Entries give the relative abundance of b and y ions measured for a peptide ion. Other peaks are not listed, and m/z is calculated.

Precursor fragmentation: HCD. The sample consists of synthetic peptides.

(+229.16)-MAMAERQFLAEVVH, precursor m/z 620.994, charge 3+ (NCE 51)
156.077 999 y(1)
255.145 50 y(2)
361.211 120 b(1)
432.248 130 b(2)
460.238 100 b(6)++
524.267 50 b(7)++
563.288 150 b(3)
597.802 80 b(8)++
634.325 120 b(4)
654.344 60 b(9)++
689.862 30 b(10)++
754.384 10 b(11)++
763.368 90 b(5)
919.469 30 b(6)
1194.596 20 b(8)

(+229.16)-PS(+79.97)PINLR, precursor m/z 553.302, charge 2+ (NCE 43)
175.119 999 y(1)
288.203 200 y(2)
306.695 10 y(5)++
327.223 30 b(1)
402.246 150 y(3)
494.221 80 b(2)
515.330 40 y(4)
612.383 829 y(5)
704.358 40 b(4)
818.401 40 b(5)

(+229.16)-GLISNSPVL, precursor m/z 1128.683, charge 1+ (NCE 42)
231.170 20 y(2)
287.192 809 b(1)
328.223 20 y(3)
400.276 999 b(2)
513.360 340 b(3)
600.392 220 b(4)
714.435 170 b(5)
801.467 40 b(6)

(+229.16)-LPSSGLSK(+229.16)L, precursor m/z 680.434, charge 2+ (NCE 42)
343.254 999 b(1)
440.307 30 b(2)
489.360 150 y(2)
509.311 20 y(8)++
527.339 50 b(3)
576.392 230 y(3)
614.371 30 b(4)
614.887 20 b(8)++
671.393 50 b(5)
689.476 50 y(4)
746.497 90 y(5)
784.477 30 b(6)
833.529 100 y(6)
871.509 20 b(7)
920.561 100 y(7)
1017.614 500 y(8)

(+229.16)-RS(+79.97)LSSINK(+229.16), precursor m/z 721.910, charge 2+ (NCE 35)
376.276 609 y(1)
386.271 999 b(1)
490.319 480 y(2)
534.276 20 b(7)++
603.403 210 y(3)
690.435 310 y(4)
777.467 340 y(5)
890.551 430 y(6)
1057.549 80 y(7)
1067.545 70 b(7)

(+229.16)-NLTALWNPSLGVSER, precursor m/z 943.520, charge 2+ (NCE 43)
175.119 659 y(1)
304.162 80 y(2)
344.213 999 b(1)
391.194 50 y(3)
457.297 420 b(2)
490.262 50 y(4)
547.283 160 y(5)
558.345 629 b(3)
629.382 569 b(4)
660.367 80 y(6)
742.466 519 b(5)
844.452 350 y(8)
928.545 100 b(6)
958.495 110 y(9)
1042.588 160 b(7)
1144.575 130 y(10)
1328.696 110 y(12)
1542.828 80 y(14)

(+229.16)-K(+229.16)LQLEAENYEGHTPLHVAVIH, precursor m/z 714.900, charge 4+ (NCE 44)
156.077 999 y(1)
269.161 110 y(2)
294.218 50 b(1)++
338.200 10 y(6)++
350.760 40 b(2)++
368.229 10 y(3)
414.789 180 b(3)++
439.266 20 y(4)
471.331 90 b(4)++
535.852 280 b(5)++
538.335 20 y(5)
571.371 140 b(6)++
587.428 80 b(1)
624.340 30 b(12)+++
635.892 240 b(7)++
658.023 70 b(13)+++
675.394 40 y(6)
690.374 30 b(14)+++
692.914 310 b(8)++
700.512 20 b(2)
728.068 20 b(15)+++
774.445 80 b(9)++
828.571 30 b(3)
830.457 30 b(18)+++
838.967 60 b(10)++
867.477 90 b(11)++
936.007 10 b(12)++
941.655 20 b(4)
986.531 20 b(13)++
1070.697 40 b(5)
1141.734 20 b(6)
1270.777 20 b(7)
1384.820 20 b(8)

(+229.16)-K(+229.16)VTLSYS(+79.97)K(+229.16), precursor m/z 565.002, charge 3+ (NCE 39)
294.218 340 b(1)++
343.752 330 b(2)++
376.276 490 y(1)
394.276 999 b(3)++
450.818 400 b(4)++
494.334 420 b(5)++
575.865 110 b(6)++
587.428 160 b(1)
686.497 70 b(2)
787.544 60 b(3)
900.628 60 b(4)
987.660 70 b(5)

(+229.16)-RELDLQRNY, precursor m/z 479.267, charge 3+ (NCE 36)
182.081 50 y(1)
193.639 80 b(1)++
258.161 120 b(2)++
296.124 10 y(2)
314.703 40 b(3)++
372.216 999 b(4)++
386.271 10 b(1)
428.758 130 b(5)++
452.225 50 y(3)
492.787 180 b(6)++
570.838 10 b(7)++
580.284 100 y(4)
693.368 180 y(5)
743.425 30 b(4)
808.395 50 y(6)
856.509 10 b(5)
921.479 20 y(7)
984.568 10 b(6)
1050.521 10 y(8)

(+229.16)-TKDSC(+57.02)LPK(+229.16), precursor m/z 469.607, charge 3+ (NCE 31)
237.168 240 y(2)++
287.674 30 b(3)++
293.710 10 y(3)++
331.190 30 b(4)++
376.276 150 y(1)
411.205 40 b(5)++
459.313 70 b(2)
467.747 20 b(6)++
473.328 999 y(2)
574.340 110 b(3)
586.413 60 y(3)
661.372 70 b(4)
746.443 20 y(4)
821.402 130 b(5)
934.487 40 b(6)

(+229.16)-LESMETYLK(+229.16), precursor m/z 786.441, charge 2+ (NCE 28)
343.254 729 b(1)
376.276 999 y(1)
472.297 769 b(2)
489.360 410 y(2)
559.329 290 b(3)
652.423 290 y(3)
690.369 250 b(4)
753.471 470 y(4)
819.412 480 b(5)
882.513 230 y(5)
920.460 220 b(6)
1013.554 110 y(6)
1083.523 180 b(7)
1100.586 290 y(7)
1196.607 160 b(8)
1229.629 240 y(8)

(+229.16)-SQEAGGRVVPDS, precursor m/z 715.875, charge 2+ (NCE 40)
221.077 50 y(2)
317.202 320 b(1)
318.130 569 y(3)
417.198 60 y(4)
445.261 200 b(2)
458.246 919 b(7)++
507.780 270 b(8)++
557.314 290 b(9)++
574.303 420 b(3)
605.841 50 b(10)++
645.341 330 b(4)
663.354 999 b(11)++
672.367 799 y(6)
702.362 130 b(5)
729.389 20 y(7)
759.383 140 b(6)
786.410 70 y(8)
857.448 230 y(9)
915.485 30 b(7)
986.490 90 y(10)
1014.553 20 b(8)
1113.621 30 b(9)
1114.549 90 y(11)